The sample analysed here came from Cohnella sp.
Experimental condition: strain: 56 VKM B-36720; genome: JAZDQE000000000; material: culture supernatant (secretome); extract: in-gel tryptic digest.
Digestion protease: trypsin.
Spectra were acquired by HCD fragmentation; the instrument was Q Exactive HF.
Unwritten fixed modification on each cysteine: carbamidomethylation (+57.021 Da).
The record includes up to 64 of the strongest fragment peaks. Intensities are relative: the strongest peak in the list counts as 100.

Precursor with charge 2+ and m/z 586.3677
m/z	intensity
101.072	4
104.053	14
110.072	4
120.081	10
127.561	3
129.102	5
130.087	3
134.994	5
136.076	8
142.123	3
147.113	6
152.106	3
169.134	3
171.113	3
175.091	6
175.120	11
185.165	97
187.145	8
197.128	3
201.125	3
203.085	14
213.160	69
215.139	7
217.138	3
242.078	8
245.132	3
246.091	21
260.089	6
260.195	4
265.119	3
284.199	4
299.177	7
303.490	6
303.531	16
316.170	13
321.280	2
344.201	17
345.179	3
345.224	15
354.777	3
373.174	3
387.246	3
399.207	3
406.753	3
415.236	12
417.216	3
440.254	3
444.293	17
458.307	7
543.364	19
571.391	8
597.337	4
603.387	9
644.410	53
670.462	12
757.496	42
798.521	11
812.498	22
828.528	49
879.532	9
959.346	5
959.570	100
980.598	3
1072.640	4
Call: VIMALTVVGLR - 99%
Modified residues: none; Calculated monoisotopic mass: 1170.7159 Da; Precursor mass error: +4.3 ppm; Protein match: 3-phosphoshikimate 1-carboxyvinyltransferase (aroA, A0ABT6TJL7); Neutral mass: 1170.721 Da; Order taken from the database: G9-L10
Annotated peaks: {"104.053": "imm. M", "171.113": "internal GL", "175.091": "internal MA-CO", "175.120": "y1", "185.165": "a2", "187.145": "internal LT-CO", "197.128": "internal LT-H2O", "201.125": "internal TV", "203.085": "internal MA", "213.160": "b2", "215.139": "internal LT", "217.138": "internal IM-CO", "245.132": "internal IM", "316.170": "internal IMA", "344.201": "b3", "345.224": "y3", "415.236": "b4", "417.216": "internal MALT", "444.293": "y4", "543.364": "y5", "644.410": "y6", "757.496": "y7", "828.528": "y8", "959.570": "y9", "1072.640": "y10"}
Likely interfering peptide: DSGLQVIIGLR/2 at m/z 585.85, with b3 260.089, b4 373.174, y4 458.307, y5 571.391, y6 670.462, y7 798.521